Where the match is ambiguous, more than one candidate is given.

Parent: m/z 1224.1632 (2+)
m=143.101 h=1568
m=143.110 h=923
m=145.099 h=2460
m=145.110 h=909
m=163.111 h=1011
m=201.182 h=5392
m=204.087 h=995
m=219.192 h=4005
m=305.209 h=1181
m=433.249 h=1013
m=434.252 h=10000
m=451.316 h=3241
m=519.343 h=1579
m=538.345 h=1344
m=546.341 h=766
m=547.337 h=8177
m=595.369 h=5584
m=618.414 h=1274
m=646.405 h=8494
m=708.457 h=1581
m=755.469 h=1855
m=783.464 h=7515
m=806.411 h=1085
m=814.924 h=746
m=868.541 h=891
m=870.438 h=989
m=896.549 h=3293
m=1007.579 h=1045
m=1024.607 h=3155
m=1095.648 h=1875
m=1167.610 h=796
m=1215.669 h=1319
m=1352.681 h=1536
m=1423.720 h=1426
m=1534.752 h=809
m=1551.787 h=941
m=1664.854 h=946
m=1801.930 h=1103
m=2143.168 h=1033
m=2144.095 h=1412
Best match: (itraq8)-EIVHLQAGQC(cam)GNQIGSK(itraq8), probability 99%
Monoisotopic mass: 2446.3212 Da; Explained intensity: 76%; Protein match: Tubulin beta chain (tub, A0A3S5HJG4); Residues: 3-19; Neutral mass: 2446.312 Da; Order not shown by the fragments: G8-Q9, G11-N12
What each peak is: y1 at 451.316; y2 at 538.345; y3 at 595.369; y4 at 708.457; y7 at 1007.579; y8 at 1167.610; y10 at 1352.681; y11 at 1423.720; y12 at 1551.787; y13 at 1664.854; y14 at 1801.930; b1 at 434.252; b2 at 547.337; b3 at 646.405; b4 at 783.464; b5 at 896.549; b6 at 1024.607; b7 at 1095.648; b12 2+ at 806.411; b13 2+ at 870.438; y12-NH3 at 1534.752; a2 at 519.343; a3 at 618.414; a4 at 755.469; prec-NH3 2+ at 1215.669; cleaved tag at 305.209

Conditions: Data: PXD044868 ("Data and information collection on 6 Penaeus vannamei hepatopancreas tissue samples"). Source species: Penaeus vannamei. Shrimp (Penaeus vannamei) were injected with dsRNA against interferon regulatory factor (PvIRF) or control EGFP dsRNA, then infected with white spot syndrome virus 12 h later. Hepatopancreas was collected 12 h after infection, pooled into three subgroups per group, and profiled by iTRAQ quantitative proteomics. Peptides were produced with trypsin as the protease. Note that the instrument was Q Exactive HF.